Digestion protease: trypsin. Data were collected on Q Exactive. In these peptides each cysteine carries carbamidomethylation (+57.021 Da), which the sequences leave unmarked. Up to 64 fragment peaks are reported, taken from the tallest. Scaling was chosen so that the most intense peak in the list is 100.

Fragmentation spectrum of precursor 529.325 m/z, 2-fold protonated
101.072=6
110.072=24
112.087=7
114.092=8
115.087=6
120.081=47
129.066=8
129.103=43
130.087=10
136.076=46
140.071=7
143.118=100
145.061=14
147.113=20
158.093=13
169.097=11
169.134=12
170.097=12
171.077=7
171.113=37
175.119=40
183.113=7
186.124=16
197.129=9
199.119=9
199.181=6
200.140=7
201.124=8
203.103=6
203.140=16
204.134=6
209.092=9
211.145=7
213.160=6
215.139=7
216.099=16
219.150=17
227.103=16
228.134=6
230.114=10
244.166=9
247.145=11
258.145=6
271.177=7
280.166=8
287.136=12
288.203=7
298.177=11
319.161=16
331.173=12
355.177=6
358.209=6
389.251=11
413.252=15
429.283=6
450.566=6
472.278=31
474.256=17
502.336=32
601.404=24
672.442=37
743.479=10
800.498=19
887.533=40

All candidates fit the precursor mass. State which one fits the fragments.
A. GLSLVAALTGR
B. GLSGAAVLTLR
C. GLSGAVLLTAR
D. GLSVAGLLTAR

B - GLSGAAVLTLR. Matched b and y ions by option: 5 for A, 11 for B, 7 for C and 5 for D.

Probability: 0.99
Fragment assignments: [(143.118, "a(2)"), (887.533, "y(9)"), (175.119, "y(1)"), (672.442, "y(6)"), (171.113, "b(2)"), (502.336, "y(4)"), (601.404, "y(5)"), (800.498, "y(8)"), (216.099, "int. SGA"), (158.093, "y(1)-NH3"), (287.136, "int. SGAA"), (389.251, "y(3)"), (743.479, "y(7)"), (288.203, "y(2)"), (112.087, "imm. R-NH3"), (271.177, "y(2)-NH3"), (258.145, "b(3)")]